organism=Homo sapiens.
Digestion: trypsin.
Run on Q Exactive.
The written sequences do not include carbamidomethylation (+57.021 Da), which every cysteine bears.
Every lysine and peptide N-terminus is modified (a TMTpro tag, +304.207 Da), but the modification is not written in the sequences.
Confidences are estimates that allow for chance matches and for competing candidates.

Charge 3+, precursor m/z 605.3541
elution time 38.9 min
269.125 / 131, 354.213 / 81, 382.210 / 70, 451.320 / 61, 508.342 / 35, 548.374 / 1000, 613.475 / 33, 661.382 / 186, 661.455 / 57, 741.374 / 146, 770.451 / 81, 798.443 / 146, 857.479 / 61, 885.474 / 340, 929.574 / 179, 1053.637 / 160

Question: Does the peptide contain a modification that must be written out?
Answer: No, none.

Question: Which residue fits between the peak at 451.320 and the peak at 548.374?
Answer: With a residue mass of 97.053, proline (P) matches the gap of 97.054.

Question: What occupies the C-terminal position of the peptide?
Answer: Lysine, i.e. K.

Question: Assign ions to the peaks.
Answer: 451.320 y1; 548.374 y2; 661.455 y3; 929.574 y6; 661.382 b4; 798.443 b5; 885.474 b6; 770.451 a5; 857.479 a6; 269.125 int(PGN); 382.210 int(PGNL)

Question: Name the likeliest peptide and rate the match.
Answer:
* GIEGHSPGNLPK (99%)

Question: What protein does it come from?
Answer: Zinc finger C2HC domain-containing protein 1A (ZC2HC1A, Q96GY0), residues 287 to 298.

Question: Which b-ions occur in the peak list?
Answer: b4, b5 and b6.

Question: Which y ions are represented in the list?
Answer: y1, y2, y3 and y6.